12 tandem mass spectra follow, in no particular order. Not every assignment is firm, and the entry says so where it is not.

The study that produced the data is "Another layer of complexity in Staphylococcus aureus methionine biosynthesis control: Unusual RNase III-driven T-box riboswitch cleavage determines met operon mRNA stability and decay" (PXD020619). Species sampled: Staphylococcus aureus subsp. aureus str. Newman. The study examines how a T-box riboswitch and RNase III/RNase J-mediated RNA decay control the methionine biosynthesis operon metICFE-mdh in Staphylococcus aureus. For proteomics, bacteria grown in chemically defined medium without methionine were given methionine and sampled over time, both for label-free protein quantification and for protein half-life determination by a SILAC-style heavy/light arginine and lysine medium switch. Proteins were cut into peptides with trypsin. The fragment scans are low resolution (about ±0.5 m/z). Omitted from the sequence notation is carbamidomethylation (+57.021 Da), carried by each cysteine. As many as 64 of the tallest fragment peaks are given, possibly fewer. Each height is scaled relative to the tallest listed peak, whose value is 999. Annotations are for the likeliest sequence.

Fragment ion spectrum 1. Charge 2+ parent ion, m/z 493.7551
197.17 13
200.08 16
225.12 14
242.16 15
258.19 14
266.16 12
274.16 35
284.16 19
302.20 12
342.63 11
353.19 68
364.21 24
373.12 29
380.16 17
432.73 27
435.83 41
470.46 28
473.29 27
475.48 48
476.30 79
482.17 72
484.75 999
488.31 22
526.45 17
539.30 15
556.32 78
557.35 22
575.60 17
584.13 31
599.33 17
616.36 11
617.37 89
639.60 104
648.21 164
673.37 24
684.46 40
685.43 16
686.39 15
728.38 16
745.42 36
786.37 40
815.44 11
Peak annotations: y4 at 488.31; y5 +E at 617.37; y6 +Q at 745.42; b5 at 556.32; y6-H2O^2 at 364.21; b3-NH3 at 353.19; b4-NH3 at 482.17; p-H2O^2 at 484.75; b5 iso1 at 557.35
Call: QLQEGFEK(+8) (99%)
Modifications: a heavy SILAC label on K8
Monoisotopic mass: 985.4960 Da
Matched intensity: 59%
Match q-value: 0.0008
Species: Staphylococcus aureus
Residues whose order the peaks leave open: Q1-L2, F6-K8

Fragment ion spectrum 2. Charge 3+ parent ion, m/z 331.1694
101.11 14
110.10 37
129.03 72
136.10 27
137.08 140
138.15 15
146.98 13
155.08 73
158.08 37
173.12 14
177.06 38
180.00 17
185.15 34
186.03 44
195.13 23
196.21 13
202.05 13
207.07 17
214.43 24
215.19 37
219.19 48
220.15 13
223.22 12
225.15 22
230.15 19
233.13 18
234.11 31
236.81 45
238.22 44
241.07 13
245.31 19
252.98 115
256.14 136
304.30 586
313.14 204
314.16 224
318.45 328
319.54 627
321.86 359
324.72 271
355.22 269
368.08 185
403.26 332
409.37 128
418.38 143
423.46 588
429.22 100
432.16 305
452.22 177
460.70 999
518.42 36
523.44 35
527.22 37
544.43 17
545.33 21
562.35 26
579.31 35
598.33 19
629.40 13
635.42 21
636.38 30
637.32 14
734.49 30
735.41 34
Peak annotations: y1 +R(+10) at 185.15; y2 +E at 314.16; y4 +NV at 527.22; y6 +HA at 735.41; y6^2 at 368.08; y7^2 +Q at 432.16; y8^2 +G at 460.70; b2 +AG at 129.03; b6 at 579.31; y8-NH3^2 or y8-H2O^2 at 452.22; H immonium at 110.10
Call: AGQHANVER(+10) (99%)
Modifications: a heavy SILAC label on R9
Monoisotopic mass: 990.4871 Da
Matched intensity: 29%
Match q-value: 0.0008
Species: Staphylococcus aureus
Residues whose order the peaks leave open: H4-A5

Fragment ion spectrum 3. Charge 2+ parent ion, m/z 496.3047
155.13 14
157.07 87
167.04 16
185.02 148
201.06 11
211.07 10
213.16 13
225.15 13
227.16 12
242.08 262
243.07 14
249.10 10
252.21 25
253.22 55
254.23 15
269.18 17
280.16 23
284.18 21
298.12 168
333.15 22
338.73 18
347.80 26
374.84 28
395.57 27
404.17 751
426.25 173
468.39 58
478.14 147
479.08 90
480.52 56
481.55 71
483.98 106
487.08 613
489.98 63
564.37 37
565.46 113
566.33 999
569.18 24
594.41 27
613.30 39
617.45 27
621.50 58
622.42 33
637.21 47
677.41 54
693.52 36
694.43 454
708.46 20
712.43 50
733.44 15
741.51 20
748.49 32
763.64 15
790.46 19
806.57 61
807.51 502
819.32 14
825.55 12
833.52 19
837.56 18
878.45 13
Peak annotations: y6 at 566.33; y7 +Q at 694.43; y7^2 at 347.80; y8 +I at 807.51; y8^2 at 404.17; b2 +AI at 185.02; b3 +I at 298.12; b4 +Q at 426.25; b7 +PGG at 637.21; y7-NH3 at 677.41; b3-H2O at 280.16; a2 at 157.07; p-H2O^2 at 487.08
Call: AIIQPGGSIK(+8) (98%)
Modifications: a heavy SILAC label on K10
Monoisotopic mass: 990.5953 Da
Matched intensity: 68%
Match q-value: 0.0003
Species: Staphylococcus aureus
Residues whose order the peaks leave open: A1-I2, P5-G7, S8-K10

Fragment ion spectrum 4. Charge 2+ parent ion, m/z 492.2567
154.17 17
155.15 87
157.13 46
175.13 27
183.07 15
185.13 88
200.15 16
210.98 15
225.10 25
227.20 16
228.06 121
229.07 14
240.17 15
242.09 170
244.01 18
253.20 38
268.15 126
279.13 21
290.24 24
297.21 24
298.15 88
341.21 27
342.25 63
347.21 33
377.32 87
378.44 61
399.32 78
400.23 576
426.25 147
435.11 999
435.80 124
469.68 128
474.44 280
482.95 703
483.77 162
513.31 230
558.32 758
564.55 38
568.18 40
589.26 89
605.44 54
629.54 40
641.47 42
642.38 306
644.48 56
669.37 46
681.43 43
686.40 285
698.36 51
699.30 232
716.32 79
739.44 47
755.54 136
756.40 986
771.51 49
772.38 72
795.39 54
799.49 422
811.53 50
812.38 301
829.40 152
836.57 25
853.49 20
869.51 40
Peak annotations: y1 +K(+8) at 155.15; y2 +I at 268.15; y3 +M at 399.32; y4 +N at 513.31; y5 +E at 642.38; y6 +N at 756.40; y7 +I at 869.51; y7^2 at 435.11; b3 +GGI at 228.06; b4 +N at 342.25; b7 +ENM at 716.32; b8 +I at 829.40; y6-NH3 at 739.44; y7-H2O^2 at 426.25; b6-NH3 at 568.18; b7-H2O at 698.36; b7-NH3 at 699.30; b8-H2O at 811.53; b8-NH3 at 812.38; a3 at 200.15; p-H2O^2 at 482.95
Call: GGINENMIK(+8) (99%)
Modifications: a heavy SILAC label on K9
Monoisotopic mass: 982.4997 Da
Matched intensity: 53%
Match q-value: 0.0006
Species: Staphylococcus aureus
Residues whose order the peaks leave open: none

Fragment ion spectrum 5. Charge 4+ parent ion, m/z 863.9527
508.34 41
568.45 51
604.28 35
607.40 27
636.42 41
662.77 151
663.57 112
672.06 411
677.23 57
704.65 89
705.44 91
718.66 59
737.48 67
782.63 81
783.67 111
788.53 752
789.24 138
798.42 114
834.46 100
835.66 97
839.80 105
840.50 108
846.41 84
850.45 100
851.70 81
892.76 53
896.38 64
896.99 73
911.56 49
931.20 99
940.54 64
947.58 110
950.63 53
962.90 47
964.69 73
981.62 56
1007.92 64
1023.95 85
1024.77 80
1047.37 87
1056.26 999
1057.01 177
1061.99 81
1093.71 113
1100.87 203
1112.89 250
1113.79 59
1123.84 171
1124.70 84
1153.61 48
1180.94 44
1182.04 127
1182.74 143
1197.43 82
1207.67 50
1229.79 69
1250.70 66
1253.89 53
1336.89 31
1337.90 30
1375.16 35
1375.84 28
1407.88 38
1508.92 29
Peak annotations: y5 at 568.45; y6 +H at 705.44; y7 +E at 834.46; y8 +L at 947.58; y10 +FL at 1207.67; y11 +E at 1336.89; y12 +A at 1407.88; y13 +T at 1508.92; y15^2 +FQ at 892.76; y18^2 +PDD at 1056.26; y19^2 +L at 1112.89; y20^2 +K(+8) at 1180.94; b4 at 508.34; b5 +Q at 636.42; b6 +T at 737.48; b7 +I at 850.45; b8 +N at 964.69; b9 +E at 1093.71; b10 +K(+8) at 1229.79; b19^2 at 1123.84; b20^2 +F at 1197.43; b20^3 at 798.42; b21^2 +L at 1253.89; b27^3 at 1061.99; b11^2 or y17^3 at 672.06; y12^2 or y18^3 at 704.65; y11 iso1 at 1337.90
Call: R(+10)VIEQTINEK(+8)LPDDFQTAEFLLEHGQLDK(+8) (99%)
Modifications: a heavy SILAC label on R1, a heavy SILAC label on K10 and a heavy SILAC label on K29
Monoisotopic mass: 3451.7834 Da
Matched intensity: 47%
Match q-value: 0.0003
Species: Staphylococcus aureus
Residues whose order the peaks leave open: R1-E4, P12-D14, F15-Q16, G25-L27, D28-K29

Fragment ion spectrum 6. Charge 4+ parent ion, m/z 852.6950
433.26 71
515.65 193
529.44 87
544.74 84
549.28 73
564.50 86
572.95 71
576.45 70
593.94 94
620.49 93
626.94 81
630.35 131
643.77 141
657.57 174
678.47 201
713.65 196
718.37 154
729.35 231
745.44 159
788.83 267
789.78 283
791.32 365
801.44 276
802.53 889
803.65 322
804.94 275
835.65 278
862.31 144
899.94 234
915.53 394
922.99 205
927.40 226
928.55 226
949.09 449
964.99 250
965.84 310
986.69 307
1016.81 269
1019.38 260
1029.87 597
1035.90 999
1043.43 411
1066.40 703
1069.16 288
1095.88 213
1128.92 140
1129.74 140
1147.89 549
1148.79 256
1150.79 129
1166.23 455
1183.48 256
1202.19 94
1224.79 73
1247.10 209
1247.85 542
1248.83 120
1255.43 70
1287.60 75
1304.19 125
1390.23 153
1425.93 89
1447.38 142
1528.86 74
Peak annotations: y5 at 630.35; y6 +D at 745.44; y7 +G at 802.53; y8 +L at 915.53; y9 +Q at 1043.43; y23^2 at 1287.60; y26^3 +DVG at 949.09; y27^3 +L at 986.69; y28^3 +F at 1035.90; b5 at 564.50; b8 +DVG at 835.65; b21^2 at 1147.89; b22^2 +A at 1183.48; b23^2 +Q at 1247.10; b4-H2O at 433.26; y18^2 or b20^2 at 1066.40; y7 iso1 at 803.65
Call: GFVFLDVGANADAK(+8)PEHLLQYAQLGDIYAQK(+8) (90%)
Modifications: a heavy SILAC label on K14 and a heavy SILAC label on K31
Monoisotopic mass: 3406.7532 Da
Matched intensity: 41%
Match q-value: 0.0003
Species: Staphylococcus aureus
Residues whose order the peaks leave open: G1-V3, D6-G8, A9-Y21, I27-K31

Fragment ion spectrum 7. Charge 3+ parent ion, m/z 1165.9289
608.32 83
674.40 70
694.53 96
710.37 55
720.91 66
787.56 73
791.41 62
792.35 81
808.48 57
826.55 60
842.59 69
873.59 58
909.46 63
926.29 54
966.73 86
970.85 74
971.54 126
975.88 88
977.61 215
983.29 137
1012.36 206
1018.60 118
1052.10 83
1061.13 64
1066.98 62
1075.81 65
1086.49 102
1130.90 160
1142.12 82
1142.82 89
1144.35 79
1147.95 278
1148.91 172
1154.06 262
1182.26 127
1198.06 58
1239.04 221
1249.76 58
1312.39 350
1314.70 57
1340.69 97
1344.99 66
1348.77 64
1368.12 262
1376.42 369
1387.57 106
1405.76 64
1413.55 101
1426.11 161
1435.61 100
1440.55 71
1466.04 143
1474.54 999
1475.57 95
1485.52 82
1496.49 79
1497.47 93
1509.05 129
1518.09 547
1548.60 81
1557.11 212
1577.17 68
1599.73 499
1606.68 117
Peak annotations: y7 at 808.48; y30^2 at 1548.60; b24^2 at 1182.26; b27^2 +YCS at 1387.57; y7-NH3 at 791.41; a13 at 1340.69
Call: FNHGGKIINATSQAGVEGNPGLSLYCSTKFAVR selected as M+2 (50%)

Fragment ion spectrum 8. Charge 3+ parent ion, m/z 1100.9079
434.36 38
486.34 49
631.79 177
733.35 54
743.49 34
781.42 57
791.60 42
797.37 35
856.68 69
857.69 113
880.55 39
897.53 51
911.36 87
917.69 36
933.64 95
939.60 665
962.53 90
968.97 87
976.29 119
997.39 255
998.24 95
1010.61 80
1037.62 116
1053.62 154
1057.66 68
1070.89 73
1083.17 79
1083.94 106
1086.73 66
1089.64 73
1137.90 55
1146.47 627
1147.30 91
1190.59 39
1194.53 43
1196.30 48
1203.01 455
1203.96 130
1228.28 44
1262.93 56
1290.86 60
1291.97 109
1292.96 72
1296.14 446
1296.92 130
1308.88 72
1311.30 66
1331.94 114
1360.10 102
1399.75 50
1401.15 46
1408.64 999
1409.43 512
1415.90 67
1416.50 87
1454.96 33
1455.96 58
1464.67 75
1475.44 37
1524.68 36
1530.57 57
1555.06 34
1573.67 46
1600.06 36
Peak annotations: y11^2 at 631.79; y16^2 at 911.36; y17^2 +D at 968.97; y18^2 +G at 997.39; y19^2 +L at 1053.62; y21^2 +NA at 1146.47; y22^2 +I at 1203.01; y23^2 +W at 1296.14; y24^2 +Q at 1360.10; y25^2 +P at 1408.64; y25^3 at 939.60; b4 at 486.34; b7 +PQW at 897.53; b8 +I at 1010.61; b26^2 at 1464.67
Call: LEDQPQWINALGDFIQAVPER(+10)VDALVMSK(+8) (50%); or LEDQPQWLNALGDFIQAVPER(+10)VDALVMSK(+8) (50%)
The I/L forms fit the peaks equally well.

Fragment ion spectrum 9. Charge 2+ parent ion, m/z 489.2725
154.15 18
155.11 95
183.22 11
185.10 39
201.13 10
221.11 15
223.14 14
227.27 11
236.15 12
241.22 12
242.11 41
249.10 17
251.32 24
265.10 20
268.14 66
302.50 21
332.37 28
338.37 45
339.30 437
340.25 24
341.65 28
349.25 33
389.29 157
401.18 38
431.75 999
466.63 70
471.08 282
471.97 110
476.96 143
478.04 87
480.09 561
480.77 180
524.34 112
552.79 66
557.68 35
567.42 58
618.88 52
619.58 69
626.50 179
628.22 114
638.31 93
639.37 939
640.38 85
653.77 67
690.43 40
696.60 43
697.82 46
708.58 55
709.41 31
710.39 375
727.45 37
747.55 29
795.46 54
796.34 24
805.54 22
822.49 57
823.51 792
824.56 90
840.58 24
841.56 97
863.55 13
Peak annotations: y1 +K(+8) at 155.11; y2 +L at 268.14; y3 +A at 339.30; y5 +ID at 567.42; y7^2 +R(+10)E at 431.75; b4 at 524.34; b5 +D at 639.37; b6 +A at 710.39; b7 +L at 823.51; y2-NH3 at 251.32; b7-H2O at 805.54; a7 at 795.46; p-H2O^2 at 480.09; b5 iso1 at 640.38; b7 iso1 at 824.56
Call: DR(+10)EIDALK(+8) (99%)
Modifications: a heavy SILAC label on R2 and a heavy SILAC label on K8
Monoisotopic mass: 976.5308 Da
Matched intensity: 64%
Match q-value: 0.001
Species: Staphylococcus aureus
Residues whose order the peaks leave open: R2-E3

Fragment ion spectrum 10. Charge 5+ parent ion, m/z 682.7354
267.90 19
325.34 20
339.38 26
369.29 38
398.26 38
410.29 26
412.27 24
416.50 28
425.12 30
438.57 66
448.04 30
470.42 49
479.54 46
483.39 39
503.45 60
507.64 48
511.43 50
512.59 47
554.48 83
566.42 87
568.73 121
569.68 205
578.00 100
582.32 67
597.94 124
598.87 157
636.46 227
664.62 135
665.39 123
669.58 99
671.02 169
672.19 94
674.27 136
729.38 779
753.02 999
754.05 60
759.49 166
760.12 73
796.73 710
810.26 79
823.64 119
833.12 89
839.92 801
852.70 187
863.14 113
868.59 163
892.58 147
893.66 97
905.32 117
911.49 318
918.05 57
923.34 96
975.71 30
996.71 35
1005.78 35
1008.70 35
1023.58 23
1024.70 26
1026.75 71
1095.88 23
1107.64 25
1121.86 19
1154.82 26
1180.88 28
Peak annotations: y11^2 at 582.32; y16^3 at 569.68; y17^3 +S at 598.87; y18^3 +L at 636.46; y22^3 at 796.73; y24^3 +AE at 863.14; y26^3 +GS at 911.49; b6 at 566.42; b9 +IGS at 823.64; b9^2 at 412.27; b11 +AE at 1023.58; b12^2 +M at 578.00; b14^2 +AD at 671.02; b17^2 +YLS at 852.70
Call: K(+8)TGATVIGSAEMADYLSSYHGVENVHGMNIGGK(+8) (80%)

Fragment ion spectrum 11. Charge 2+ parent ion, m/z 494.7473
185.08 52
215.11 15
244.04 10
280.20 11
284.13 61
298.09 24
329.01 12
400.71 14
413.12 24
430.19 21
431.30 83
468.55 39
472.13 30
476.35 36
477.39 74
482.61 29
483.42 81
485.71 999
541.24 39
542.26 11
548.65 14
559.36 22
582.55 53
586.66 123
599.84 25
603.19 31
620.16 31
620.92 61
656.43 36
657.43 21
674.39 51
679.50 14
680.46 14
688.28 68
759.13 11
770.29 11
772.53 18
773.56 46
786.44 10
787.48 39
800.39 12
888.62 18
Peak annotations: y1 +R(+10) at 185.08; y2 +V at 284.13; y3 +F at 431.30; y4 +Q at 559.36; y5 +D at 674.39; b3 +QWD at 430.19; y5-H2O at 656.43; b2-NH3 at 298.09; b3-NH3 at 413.12; b4-NH3 at 541.24; b5-NH3 at 688.28; b6-NH3 at 787.48; p-H2O^2 at 485.71
Call: QWDQFVR(+10) (99%)
Modifications: a heavy SILAC label on R7
Monoisotopic mass: 987.4802 Da
Matched intensity: 63%
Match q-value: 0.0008
Species: Staphylococcus aureus
Residues whose order the peaks leave open: Q1-W2

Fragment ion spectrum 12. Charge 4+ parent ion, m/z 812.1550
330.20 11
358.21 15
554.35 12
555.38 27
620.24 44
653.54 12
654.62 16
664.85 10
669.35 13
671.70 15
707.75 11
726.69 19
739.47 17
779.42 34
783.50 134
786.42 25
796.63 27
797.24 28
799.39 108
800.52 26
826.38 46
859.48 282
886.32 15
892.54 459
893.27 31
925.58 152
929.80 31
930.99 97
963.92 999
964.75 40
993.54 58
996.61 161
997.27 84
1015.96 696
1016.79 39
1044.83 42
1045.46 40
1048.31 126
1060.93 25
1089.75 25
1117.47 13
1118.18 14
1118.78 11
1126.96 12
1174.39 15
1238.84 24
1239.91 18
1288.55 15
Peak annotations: y20^2 at 1060.93; y23^3 +GIG at 783.50; y24^2 +E at 1238.84; y24^3 at 826.38; y25^3 +V at 859.48; y26^3 +V at 892.54; y28^3 +DV at 963.92; y29^3 +V at 996.61; y30^3 +G at 1015.96; y31^3 +S at 1044.83; b6-NH3 at 555.38; y18-H2O^2 or y27^3 at 925.58
Call: NSGVDVVVEGIGDHGLEYMTGGHVINLGDVGK(+8) (90%)
Modifications: a heavy SILAC label on K32
Monoisotopic mass: 3244.5914 Da
Matched intensity: 73%
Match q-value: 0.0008
Species: Staphylococcus aureus
Residues whose order the peaks leave open: D5-V6, G10-G12, D13-K32